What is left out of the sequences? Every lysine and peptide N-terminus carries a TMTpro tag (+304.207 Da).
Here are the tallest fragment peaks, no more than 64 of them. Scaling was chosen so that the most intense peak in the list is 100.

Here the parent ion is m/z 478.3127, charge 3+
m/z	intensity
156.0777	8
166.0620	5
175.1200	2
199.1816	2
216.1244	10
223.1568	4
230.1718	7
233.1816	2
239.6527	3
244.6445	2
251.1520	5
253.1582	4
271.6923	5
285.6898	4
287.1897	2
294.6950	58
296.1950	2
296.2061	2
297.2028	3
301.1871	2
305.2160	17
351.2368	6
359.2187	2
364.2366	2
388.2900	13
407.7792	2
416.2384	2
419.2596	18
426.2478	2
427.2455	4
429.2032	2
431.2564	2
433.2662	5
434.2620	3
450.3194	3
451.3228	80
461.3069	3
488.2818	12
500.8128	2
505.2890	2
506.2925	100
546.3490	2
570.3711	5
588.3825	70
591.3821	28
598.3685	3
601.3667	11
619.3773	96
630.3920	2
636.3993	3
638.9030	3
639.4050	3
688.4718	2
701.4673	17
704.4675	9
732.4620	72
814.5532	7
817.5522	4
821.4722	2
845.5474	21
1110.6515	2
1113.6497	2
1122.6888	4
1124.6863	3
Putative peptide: NSILLHK
Match probability: 0.95
Competing matches: n/a
Modified residues: only the fixed ones; Calculated mass: 1431.9059 Da; Explained intensity: 82%; Cleavages seen: 6 of 6; Order taken from the database: none
Fragment annotation: internal LH-CO = 223.1568; internal LH = 251.1520; y2++ = 294.6950; intact tag = 305.2160; y3++ = 351.2368; internal LLH = 364.2366; y4++ = 407.7792; b1 = 419.2596; y1 = 451.3228; b2-H2O = 488.2818; b2 = 506.2925; y2-H2O = 570.3711; y2 = 588.3825; a3 = 591.3821; b3-H2O = 601.3667; b3 = 619.3773; y3 = 701.4673; a4 = 704.4675; b4 = 732.4620; y4 = 814.5532; a5 = 817.5522; b5 = 845.5474

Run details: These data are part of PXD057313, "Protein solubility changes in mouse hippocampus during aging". The sample material stems from Mus musculus. The sample: run type: fraction series; material: hippocampus; fraction: 14. The proteins underwent trypsin digestion. Instrument used: Orbitrap Exploris 480. Fragmentation used: HCD.